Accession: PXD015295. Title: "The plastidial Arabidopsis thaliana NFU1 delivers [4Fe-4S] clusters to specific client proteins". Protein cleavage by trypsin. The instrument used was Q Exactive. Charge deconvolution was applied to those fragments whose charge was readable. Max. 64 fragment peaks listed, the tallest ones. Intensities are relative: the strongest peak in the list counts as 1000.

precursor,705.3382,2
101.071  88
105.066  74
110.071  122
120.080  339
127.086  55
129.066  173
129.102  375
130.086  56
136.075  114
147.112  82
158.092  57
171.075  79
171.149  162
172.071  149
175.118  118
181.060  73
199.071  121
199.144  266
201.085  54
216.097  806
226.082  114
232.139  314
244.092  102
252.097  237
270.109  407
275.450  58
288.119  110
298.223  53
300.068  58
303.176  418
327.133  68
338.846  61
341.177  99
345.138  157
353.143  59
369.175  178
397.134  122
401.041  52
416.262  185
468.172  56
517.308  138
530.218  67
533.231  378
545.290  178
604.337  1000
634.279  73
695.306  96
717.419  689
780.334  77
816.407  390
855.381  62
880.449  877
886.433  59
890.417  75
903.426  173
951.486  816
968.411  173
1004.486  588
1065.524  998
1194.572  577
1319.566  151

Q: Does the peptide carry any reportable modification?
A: Yes, it is modified: dioxidation on M6.

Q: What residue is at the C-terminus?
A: Arginine, written R.

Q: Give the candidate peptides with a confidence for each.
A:
  TNENAM(diox)ISTLAGR (90%)

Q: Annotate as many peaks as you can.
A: [(101.071, "int AG-CO"), (129.066, "int AG"), (158.092, "y1-NH3"), (175.118, "y1"), (199.071, "b2-NH3"), (216.097, "b2"), (226.082, "int NE-H2O"), (232.139, "y2"), (244.092, "int NE"), (303.176, "y3"), (345.138, "b3"), (416.262, "y4"), (517.308, "y5"), (530.218, "b5"), (604.337, "y6"), (717.419, "y7"), (880.449, "y8"), (951.486, "y9"), (1065.524, "y10"), (1194.572, "y11")]

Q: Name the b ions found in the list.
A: b2, b3 and b5.